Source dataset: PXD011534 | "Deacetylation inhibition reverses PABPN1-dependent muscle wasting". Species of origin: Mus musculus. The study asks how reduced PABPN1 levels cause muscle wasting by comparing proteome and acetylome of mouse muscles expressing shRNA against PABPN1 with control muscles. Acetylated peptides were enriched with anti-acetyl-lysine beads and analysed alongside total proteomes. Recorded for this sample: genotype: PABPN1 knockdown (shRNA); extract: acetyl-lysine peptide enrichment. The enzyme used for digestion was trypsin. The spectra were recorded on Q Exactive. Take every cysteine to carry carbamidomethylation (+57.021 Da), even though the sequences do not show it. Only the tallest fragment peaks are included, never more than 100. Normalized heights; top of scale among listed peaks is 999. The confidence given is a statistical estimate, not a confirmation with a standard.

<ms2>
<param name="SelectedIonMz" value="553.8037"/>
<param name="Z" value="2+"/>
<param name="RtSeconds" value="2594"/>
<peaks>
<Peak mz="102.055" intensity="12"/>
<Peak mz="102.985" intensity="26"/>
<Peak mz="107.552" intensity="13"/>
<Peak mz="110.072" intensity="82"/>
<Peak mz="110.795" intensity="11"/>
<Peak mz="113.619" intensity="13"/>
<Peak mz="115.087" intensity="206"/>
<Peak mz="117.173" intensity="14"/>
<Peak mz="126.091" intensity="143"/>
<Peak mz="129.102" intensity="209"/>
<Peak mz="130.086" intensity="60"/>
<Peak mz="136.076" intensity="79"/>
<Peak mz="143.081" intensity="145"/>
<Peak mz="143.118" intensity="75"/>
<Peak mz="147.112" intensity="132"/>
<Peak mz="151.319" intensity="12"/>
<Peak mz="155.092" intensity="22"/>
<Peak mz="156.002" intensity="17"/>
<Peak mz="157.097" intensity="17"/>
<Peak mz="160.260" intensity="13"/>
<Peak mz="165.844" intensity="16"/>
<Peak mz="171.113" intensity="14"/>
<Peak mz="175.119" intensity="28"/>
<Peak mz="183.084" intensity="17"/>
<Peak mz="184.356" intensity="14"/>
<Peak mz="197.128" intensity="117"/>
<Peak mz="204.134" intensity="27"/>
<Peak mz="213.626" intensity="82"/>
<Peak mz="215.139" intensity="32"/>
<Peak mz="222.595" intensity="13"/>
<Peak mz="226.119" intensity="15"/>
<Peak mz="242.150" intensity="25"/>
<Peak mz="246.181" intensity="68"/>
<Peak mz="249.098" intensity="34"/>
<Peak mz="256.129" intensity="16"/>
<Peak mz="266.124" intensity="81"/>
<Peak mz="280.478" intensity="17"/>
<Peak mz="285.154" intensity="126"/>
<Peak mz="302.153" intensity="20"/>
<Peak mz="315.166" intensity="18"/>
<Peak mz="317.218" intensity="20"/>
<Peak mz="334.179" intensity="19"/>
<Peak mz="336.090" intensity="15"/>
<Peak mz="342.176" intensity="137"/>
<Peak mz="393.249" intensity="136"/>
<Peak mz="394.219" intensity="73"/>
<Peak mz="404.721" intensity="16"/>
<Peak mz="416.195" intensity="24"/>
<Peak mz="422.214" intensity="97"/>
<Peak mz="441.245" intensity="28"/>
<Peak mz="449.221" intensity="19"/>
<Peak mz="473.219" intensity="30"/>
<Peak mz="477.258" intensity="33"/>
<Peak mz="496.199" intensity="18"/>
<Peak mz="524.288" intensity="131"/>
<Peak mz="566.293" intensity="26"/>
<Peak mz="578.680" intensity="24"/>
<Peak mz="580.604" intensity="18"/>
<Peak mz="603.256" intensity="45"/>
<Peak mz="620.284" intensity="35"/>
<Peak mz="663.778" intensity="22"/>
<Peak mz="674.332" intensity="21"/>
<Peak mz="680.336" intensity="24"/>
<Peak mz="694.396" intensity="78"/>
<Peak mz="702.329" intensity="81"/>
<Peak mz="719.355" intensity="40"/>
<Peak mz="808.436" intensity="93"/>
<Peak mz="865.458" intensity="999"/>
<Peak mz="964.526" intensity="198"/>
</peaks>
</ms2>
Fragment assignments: 115.087 = a2, 126.091 = Imm-K(ac)-NH3, 129.102 = y1-H2O, 130.086 = y1-NH3, 143.081 = b2, 143.118 = Imm-K(ac), 147.112 = y1, 157.097 = VG internal, 171.113 = AV internal, 242.150 = b3, 246.181 = y2, 285.154 = NK[Acetyl] internal, 302.153 = K[Acetyl]M internal, 342.176 = GNK[Acetyl] internal, 393.249 = y3, 404.721 = y6++, 416.195 = NK[Acetyl]M internal, 422.214 = b8-H2O++, 441.245 = VGNK[Acetyl] internal, 449.221 = K[Acetyl]MF internal, 473.219 = GNK[Acetyl]M internal, 524.288 = y4, 566.293 = b6-NH3, 694.396 = y5, 808.436 = y6, 865.458 = y7, 964.526 = y8
What it could be: {"AAVGNK[Acetyl]MFVK": 0.99}
Modified residues: acetylation on K6 | Theoretical neutral mass: 1105.5954 Da | Share of listed intensity explained: 71% | Protein match: Sarcoplasmic/endoplasmic reticulum calcium ATPase 1 (Atp2a1, Q8R429) | Protein positions: 506-515 | Taxon: Mus musculus | Residues whose order the peaks leave open: none